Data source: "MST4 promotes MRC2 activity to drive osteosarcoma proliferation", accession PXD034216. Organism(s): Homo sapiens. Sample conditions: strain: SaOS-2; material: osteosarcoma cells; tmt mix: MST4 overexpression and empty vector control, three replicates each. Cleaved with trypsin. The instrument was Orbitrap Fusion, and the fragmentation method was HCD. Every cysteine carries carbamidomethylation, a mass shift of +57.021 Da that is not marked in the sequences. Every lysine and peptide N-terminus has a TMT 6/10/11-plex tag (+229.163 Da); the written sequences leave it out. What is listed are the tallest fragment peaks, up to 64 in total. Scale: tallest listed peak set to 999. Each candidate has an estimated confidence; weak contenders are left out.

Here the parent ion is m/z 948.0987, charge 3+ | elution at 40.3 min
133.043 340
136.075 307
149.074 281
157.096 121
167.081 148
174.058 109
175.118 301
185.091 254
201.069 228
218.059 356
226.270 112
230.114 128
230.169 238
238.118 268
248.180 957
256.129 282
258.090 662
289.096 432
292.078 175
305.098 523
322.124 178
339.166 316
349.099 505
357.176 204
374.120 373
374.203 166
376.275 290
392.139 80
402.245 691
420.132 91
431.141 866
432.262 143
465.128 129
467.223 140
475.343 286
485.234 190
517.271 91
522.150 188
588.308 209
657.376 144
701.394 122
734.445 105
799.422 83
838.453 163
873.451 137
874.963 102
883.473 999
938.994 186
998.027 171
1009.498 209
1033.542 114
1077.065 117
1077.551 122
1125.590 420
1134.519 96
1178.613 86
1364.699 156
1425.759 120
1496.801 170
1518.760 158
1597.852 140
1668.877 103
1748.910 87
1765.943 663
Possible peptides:
1. TTPQSEM[+15.9949]GGYYCNVCDCVVK (prob. 90%)
Mods: oxidation on M7
Molecular formula: C113[13C]8H190N28[15N]2O40S4
Error: -3.7 ppm
Matched intensity: 14%
Backbone bonds with an ion: 8 of 19
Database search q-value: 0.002
Residues whose order the peaks leave open: T1-T2, P3-Q4, S5-E6, M7-G9, Y10-V14, C15-D16, C17-V18
Matched peaks: 376.275 (y(1)); 475.343 (y(2)); 734.445 (y(4)); 1009.498 (y(6)); 432.262 (b(2)); 657.376 (b(4)); 873.451 (b(6)); 1134.519 (b(9)); 133.043 (imm C(cam)); 136.075 (imm Y); 230.169 (intact tag)